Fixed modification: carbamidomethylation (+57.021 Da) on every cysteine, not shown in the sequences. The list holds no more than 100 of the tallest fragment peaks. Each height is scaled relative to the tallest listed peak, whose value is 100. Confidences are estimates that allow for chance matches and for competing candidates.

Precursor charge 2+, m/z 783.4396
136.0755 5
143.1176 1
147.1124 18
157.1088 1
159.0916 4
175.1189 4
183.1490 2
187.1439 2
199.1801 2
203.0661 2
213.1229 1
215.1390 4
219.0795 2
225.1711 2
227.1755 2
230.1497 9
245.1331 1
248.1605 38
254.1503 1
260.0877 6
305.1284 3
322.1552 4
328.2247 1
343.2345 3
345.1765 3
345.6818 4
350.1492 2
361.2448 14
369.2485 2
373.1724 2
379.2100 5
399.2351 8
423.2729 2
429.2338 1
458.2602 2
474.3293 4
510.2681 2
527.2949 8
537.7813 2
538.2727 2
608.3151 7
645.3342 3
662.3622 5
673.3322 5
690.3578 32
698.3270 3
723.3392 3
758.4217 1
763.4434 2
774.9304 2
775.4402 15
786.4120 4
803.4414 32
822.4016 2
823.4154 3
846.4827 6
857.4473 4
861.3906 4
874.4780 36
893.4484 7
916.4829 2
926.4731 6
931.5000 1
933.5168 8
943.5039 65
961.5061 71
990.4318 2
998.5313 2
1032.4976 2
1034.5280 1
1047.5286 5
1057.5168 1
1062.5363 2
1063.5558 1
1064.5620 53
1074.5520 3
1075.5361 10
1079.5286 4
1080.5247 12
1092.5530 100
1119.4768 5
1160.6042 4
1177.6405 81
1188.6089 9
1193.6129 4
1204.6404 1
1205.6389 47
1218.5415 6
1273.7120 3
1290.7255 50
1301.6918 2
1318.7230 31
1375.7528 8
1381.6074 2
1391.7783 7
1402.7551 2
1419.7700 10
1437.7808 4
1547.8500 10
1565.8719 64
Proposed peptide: RIEQYIASMLLTK (0.99)
Theoretical neutral mass: 1564.8647 Da
Error: -0.0 ppm
Explained intensity: 80%
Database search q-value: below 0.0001
Protein match: Uncharacterized protein (g.23426, A0A1B6EKV8)
Position in protein: 59-71
Order taken from the database: R1-E3
Peak identities: 147.1124 y1, 248.1605 y2, 361.2448 y3, 474.3293 y4, 763.4434 y7, 399.2351 b3, 527.2949 b4, 690.3578 b5, 803.4414 b6, 874.4780 b7, 961.5061 b8, 1092.5530 b9, 1205.6389 b10, 1318.7230 b11, 1419.7700 b12, 230.1497 y2-H2O, 343.2345 y3-H2O, 510.2681 b4-NH3, 673.3322 b5-NH3, 786.4120 b6-NH3, 857.4473 b7-NH3, 429.2338 b7-NH3++, 943.5039 b8-H2O, 1188.6089 b10-NH3, 1301.6918 b11-NH3, 662.3622 a5, 846.4827 a7, 933.5168 a8, 1064.5620 a9, 1177.6405 a10, 1290.7255 a11, 1391.7783 a12, 774.9304 p-NH3++, 1565.8719 p, 187.1439 internal LT-CO, 199.1801 internal LL-CO, 215.1390 internal LT, 219.0795 internal SM, 227.1755 internal LL, 245.1331 internal ML, 328.2247 internal LLT, 136.0755 immonium Y
Likely interfering peptide: WYVEEYGFDGFR/2 at m/z 784.35, with 175.1189 y1, 350.1492 b2, 379.2100 y3, 698.3270 y6, 861.3906 y7, 990.4318 y8, 1119.4768 y9, 1218.5415 y10, 1381.6074 y11

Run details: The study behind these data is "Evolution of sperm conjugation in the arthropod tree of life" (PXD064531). Recorded for this sample: organism: Cuerna striata; material: spermatostyles (pooled from several males); extract: SDS-PAGE gel slice, in-gel tryptic digest; fraction: gel slice 2. Digested with trypsin. Mass spectrometer: Orbitrap Fusion Lumos.